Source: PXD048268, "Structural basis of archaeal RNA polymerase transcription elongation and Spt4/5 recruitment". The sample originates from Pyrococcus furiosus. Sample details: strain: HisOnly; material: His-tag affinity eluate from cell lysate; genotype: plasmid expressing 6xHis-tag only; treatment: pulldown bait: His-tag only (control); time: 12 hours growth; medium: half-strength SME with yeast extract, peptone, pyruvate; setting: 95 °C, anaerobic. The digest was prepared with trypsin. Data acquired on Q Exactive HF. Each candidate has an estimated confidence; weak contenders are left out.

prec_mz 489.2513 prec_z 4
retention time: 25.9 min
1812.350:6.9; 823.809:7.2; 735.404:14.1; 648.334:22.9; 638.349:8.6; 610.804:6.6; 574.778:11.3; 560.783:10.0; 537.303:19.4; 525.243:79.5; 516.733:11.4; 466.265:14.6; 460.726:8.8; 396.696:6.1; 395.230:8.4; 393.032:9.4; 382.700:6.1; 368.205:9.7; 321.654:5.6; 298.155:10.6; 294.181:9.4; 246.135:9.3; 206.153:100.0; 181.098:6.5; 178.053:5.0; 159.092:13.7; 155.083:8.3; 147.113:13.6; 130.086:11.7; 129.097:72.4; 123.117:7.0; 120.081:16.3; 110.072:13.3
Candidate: KWQPDHAGEVAPTAATFK (very strong, 99%)
Mass error: +0.8 ppm
Bonds covered: 11 of 17
Precursor neutral mass: 1952.976 Da
Peak labels: {"Imm-H": 110.072, "Imm-F": 120.081, "y1-NH3+": 130.086, "y1+": 147.113, "Imm-W": 159.092, "y2+": 294.181, "b2-NH3+": 298.155, "y7++": 368.205, "y3+": 395.230, "b6++": 396.696, "b8++": 460.726, "y4+": 466.265, "b9-NH3++": 516.733, "b9++": 525.243, "y5+": 537.303, "b10++": 574.778, "y6+": 638.349, "y7+": 735.404}